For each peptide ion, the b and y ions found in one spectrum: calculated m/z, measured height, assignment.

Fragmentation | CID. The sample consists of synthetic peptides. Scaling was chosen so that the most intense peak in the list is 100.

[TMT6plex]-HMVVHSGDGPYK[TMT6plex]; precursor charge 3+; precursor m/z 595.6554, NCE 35
249.64	1	b2++
299.17	2	b3++
318.70	6	y3++
347.21	2	y4++
348.71	2	b4++
367.23	7	b1
376.28	19	y1
404.72	2	y5++
417.24	32	b5++
460.75	16	b6++
476.75	5	y7++
489.26	10	b7++
498.27	21	b2
539.34	10	y2
545.28	24	y8++
546.78	100	b8++
575.29	33	b9++
597.34	3	b3
623.81	3	b10++
636.39	32	y3
644.35	2	y10++
693.41	74	y4
696.41	53	b4
705.35	8	b11++
709.87	4	y11++
808.44	10	y5
833.47	12	b5
865.46	21	y6
952.49	23	y7
1089.55	1	y8
1092.55	1	b8
1149.57	1	b9

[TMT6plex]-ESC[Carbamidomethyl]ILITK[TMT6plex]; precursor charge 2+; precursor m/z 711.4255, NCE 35
359.21	36	b1
376.28	34	y1
446.24	18	b2
477.32	99	y2
488.81	1	y6++
590.41	63	y3
606.28	58	b3
703.49	84	y4
719.36	34	b4
816.58	22	y5
832.44	100	b5
945.53	80	b6
976.61	25	y6
1046.58	25	b7
1063.64	62	y7

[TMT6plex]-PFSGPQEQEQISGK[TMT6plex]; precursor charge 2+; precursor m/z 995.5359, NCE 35
327.22	13	b1
376.28	33	y1
433.30	40	y2
474.29	60	b2
520.33	100	y3
561.32	67	b3
574.31	7	y8++
618.34	60	b4
633.41	40	y4
686.87	13	y10++
715.40	13	b5
761.47	53	y5
832.43	20	y13++
843.46	47	b6
890.51	40	y6
972.50	100	b7
1018.57	53	y7
1100.56	33	b8
1147.62	27	y8
1229.60	60	b9
1357.66	47	b10
1372.73	67	y10
1429.75	67	y11
1470.74	47	b11
1516.78	47	y12
1557.77	20	b12
1614.80	13	b13
1663.85	7	y13

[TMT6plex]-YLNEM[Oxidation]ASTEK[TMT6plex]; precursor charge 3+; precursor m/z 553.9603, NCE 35
376.28	100	y1
456.24	12	y6++
505.32	79	y2
506.32	25	b2
520.76	21	y7++
606.37	38	y3
620.36	8	b3
634.32	50	y9++
693.40	46	y4
749.40	8	b4
764.44	17	y5

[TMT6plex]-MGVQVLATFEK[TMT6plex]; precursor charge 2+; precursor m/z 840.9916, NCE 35
361.21	26	b1
376.28	45	y1
418.23	32	b2
469.28	1	y6++
505.32	23	y2
517.30	46	b3
518.82	6	y7++
645.36	91	b4
652.39	43	y3
744.43	100	b5
753.43	74	y4
824.47	79	y5
857.51	62	b6
928.55	55	b7
937.56	94	y6
1029.60	27	b8
1036.62	43	y7
1164.68	45	y8
1176.66	6	b9
1263.75	8	y9
1305.71	31	b10
1320.77	35	y10